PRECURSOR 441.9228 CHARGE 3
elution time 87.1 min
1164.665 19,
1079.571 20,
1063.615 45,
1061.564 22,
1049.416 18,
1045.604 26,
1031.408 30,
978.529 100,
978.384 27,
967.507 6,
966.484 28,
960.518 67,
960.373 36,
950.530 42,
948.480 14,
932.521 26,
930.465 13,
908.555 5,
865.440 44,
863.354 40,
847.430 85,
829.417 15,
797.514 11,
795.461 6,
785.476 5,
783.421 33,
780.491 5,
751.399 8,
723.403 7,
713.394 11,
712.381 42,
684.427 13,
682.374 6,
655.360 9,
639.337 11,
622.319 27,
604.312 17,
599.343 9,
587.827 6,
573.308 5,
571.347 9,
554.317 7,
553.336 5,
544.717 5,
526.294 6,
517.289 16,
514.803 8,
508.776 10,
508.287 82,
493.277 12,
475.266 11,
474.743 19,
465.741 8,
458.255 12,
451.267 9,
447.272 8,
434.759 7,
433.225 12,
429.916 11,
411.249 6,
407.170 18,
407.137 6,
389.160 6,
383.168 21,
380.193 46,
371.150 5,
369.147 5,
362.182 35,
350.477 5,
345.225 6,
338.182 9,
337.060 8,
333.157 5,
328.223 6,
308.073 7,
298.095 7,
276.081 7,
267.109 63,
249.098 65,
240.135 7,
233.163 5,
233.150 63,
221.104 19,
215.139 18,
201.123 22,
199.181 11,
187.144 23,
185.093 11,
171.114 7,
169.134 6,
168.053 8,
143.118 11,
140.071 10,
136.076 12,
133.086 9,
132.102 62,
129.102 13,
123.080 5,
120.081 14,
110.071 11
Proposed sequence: EHLLEKDIITL - confident
Elemental formula: C60H102N14O19
Calculated monoisotopic mass: 1322.7446 Da
Precursor mass error: +1.5 ppm
Explained intensity: 42%
Cleavages seen: 8 of 10
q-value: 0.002
Protein: Caspase-2 (CASP2, P42575)
Organism: Homo sapiens
Observed mass: 1322.747 Da
Stretches of unproven order: E1-H2, K6-D7
Peak identities:
| m/z | ion |
|---|---|
| 132.102 | y1 |
| 233.150 | y2 |
| 267.109 | b2 |
| 380.193 | b3 |
| 493.277 | b4 |
| 622.319 | b5 |
| 865.440 | b7 |
| 433.225 | b7^2 |
| 978.529 | b8 |
| 215.139 | y2-H2O |
| 328.223 | y3-H2O |
| 684.427 | y6-H2O |
| 249.098 | b2-H2O |
| 362.182 | b3-H2O |
| 475.266 | b4-H2O |
| 604.312 | b5-H2O |
| 847.430 | b7-H2O |
| 960.518 | b8-H2O |
| 587.827 | b10-H2O^2 |
| 950.530 | a8 |
| 110.071 | immonium H |

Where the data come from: The sample material stems from Homo sapiens. Conditions of this sample: material: primary tumor tissue (colon); clinical group: colorectal adenocarcinoma; extract: HLA class I peptides (W6/32 immunoprecipitation). There was no protease digestion in this experiment. The peptides were measured on Orbitrap Ascend.